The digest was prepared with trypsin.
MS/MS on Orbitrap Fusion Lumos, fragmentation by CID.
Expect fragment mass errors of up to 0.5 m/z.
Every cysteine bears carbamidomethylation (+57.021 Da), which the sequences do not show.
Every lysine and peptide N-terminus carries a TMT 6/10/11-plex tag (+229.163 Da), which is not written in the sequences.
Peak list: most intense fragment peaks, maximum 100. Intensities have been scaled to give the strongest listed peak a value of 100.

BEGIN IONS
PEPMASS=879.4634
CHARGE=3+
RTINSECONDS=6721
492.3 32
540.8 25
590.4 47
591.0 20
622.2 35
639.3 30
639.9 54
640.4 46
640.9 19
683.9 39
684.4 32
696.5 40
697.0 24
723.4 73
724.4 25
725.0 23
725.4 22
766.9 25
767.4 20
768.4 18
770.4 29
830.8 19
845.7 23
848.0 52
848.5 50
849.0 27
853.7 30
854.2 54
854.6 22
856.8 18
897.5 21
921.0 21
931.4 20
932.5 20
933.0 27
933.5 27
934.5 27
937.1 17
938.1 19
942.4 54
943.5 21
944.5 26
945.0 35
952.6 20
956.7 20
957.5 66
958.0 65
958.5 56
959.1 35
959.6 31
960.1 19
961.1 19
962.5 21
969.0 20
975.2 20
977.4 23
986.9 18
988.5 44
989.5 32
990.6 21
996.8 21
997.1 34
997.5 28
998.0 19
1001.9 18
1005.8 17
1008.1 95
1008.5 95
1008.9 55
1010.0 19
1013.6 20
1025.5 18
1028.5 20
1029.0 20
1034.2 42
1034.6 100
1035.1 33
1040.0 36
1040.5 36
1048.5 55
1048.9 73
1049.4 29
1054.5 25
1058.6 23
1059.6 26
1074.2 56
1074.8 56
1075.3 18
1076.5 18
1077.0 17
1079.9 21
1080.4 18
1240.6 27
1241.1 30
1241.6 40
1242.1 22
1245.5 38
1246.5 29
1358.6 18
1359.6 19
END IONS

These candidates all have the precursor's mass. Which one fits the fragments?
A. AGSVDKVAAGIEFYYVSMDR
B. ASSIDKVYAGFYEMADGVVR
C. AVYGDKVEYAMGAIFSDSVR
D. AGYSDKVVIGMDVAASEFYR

D, i.e. AGYSDKVVIGMDVAASEFYR. b and y ions with a match: 7 for A, 5 for B, 2 for C and 17 for D.

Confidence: almost certain
Matched peaks: b6^2 = 540.8, b8^2 = 639.9, b9^2 = 696.5, b5 = 723.4, b5 isotope = 724.4, b10^2 = 725.0, b12^2 = 848.0, b13^2 = 897.5, b14^2 = 933.0, y8 = 942.4, y8 isotope = 943.5, y15^2 = 957.5, y17^2 = 1058.6, b6 = 1080.4, y11 = 1245.5, y11 isotope = 1246.5, y12 = 1358.6, y12 isotope = 1359.6